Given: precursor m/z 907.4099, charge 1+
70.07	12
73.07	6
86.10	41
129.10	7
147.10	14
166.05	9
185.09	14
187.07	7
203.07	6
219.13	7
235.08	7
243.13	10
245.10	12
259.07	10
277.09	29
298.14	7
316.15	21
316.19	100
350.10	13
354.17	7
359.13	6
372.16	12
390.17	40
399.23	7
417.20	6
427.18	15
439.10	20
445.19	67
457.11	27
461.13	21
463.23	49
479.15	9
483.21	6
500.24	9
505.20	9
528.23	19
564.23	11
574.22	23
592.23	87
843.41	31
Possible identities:
  SDLEM(ox)PSL (99%)
Modified residues: oxidation on M5
Elemental formula: C37H62N8O16S
Error: +2.4 ppm
Backbone bonds with an ion: 5 of 7
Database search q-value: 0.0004
Residues the ladder does not order: S1-D2, S7-L8
Assignments: y2 at 219.13 | y3 at 316.19 | y4 at 463.23 | b2 at 203.07 | b3 at 316.15 | b4 at 445.19 | b5 at 592.23 | b4-H2O at 427.18 | b5-CH4SO at 528.23 | b5-H2O at 574.22 | a4 at 417.20 | a5 at 564.23 | precursor-CH4SO at 843.41 | PS internal at 185.09 | LE internal at 243.13 | M(ox)P internal at 245.10 | EM(ox)-H2O internal at 259.07 | EM(ox) internal at 277.09 | LEM(ox)-H2O internal at 372.16 | LEM(ox) internal at 390.17 | DLEM(ox) internal at 505.20 | imm P at 70.07 | imm L/I at 86.10

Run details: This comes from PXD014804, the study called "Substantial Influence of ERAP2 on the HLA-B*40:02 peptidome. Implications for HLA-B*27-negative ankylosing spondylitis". The sample was taken from Homo sapiens. Sample conditions: strain: HMy2.C1R transfected with HLA-B*40:02; material: B lymphoblastoid cells; extract: HLA class I-bound peptides (W6/32 immunoaffinity, acid elution). These are peptides measured without any protease digest. Fragmentation was carried out by HCD, with Q Exactive as the instrument.